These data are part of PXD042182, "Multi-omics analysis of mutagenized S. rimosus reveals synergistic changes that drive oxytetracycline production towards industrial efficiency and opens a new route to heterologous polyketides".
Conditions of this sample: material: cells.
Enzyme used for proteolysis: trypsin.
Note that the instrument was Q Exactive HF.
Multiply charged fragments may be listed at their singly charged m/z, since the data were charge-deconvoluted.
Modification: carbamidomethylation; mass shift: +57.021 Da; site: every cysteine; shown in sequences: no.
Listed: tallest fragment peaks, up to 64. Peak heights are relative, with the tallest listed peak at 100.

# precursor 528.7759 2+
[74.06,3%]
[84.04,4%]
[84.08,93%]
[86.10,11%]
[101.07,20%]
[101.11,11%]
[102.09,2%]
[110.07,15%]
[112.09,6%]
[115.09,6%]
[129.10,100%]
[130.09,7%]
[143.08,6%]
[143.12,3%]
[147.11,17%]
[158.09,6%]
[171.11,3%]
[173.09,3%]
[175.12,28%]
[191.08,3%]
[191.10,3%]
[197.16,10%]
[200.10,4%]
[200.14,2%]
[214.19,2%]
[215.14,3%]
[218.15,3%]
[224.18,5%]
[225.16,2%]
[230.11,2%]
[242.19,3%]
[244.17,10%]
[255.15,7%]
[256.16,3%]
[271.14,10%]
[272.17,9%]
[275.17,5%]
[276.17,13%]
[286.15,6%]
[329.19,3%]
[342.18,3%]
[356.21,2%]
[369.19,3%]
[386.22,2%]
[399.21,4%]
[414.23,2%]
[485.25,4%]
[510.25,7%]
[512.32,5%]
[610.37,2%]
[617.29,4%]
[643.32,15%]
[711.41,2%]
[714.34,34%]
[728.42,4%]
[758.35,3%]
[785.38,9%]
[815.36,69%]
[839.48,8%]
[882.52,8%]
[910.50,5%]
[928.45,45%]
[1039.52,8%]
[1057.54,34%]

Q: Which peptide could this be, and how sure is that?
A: KLGDDAANPR (99%)

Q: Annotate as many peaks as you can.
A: 175.12 y1; 272.17 y2; 386.22 y3; 643.32 y6; 758.35 y7; 815.36 y8; 928.45 y9; 242.19 b2; 414.23 b4; 785.38 b8; 158.09 y1-NH3; 255.15 y2-NH3; 369.19 y3-NH3; 224.18 b2-H2O; 225.16 b2-NH3; 101.11 a1; 214.19 a2; 84.08 imm. K-NH3; 86.10 imm. L/I; 112.09 imm. R-NH3

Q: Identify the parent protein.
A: Sensory transduction protein regX3 (regX2, A0ABY3Z6H5), residues 202 to 211.

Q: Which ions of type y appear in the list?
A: y1, y2, y3, y6, y7, y8 and y9.

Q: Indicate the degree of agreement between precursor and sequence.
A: Since the calculated m/z is 528.7753, the error works out to +1.2 ppm.